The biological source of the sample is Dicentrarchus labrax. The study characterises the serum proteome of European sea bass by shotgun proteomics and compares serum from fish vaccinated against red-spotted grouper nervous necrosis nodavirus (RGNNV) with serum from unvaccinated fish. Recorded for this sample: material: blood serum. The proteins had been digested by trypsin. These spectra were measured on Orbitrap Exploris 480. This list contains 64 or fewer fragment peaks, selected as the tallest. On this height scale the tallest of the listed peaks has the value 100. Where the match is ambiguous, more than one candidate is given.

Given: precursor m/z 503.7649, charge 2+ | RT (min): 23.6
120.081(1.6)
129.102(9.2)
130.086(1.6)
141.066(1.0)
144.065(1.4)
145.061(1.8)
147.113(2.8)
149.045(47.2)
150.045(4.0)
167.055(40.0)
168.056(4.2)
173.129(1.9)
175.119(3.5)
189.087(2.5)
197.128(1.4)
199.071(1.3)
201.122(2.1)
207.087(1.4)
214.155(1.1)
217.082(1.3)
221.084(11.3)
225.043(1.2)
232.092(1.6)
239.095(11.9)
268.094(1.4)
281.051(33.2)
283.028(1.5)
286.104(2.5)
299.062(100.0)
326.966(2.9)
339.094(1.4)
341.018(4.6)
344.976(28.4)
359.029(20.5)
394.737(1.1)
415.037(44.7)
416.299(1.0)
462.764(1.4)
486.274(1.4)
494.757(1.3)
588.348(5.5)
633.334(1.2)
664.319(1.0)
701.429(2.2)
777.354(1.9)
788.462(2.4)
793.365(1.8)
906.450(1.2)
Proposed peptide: QLETLQM[+15.9949]K, probability 0.60
Fragment assignments: y1-H2O at 129.102; y1-NH3 at 130.086; y1 at 147.113; a2 at 214.155; p-H2O(2+) at 494.757
Looks chimeric with: DTSLGDIKR, charge 2, m/z 502.77; its peaks: y1 at 175.119; b2 at 217.082; y3 at 416.299; y5 at 588.348; y6 at 701.429; y7 at 788.462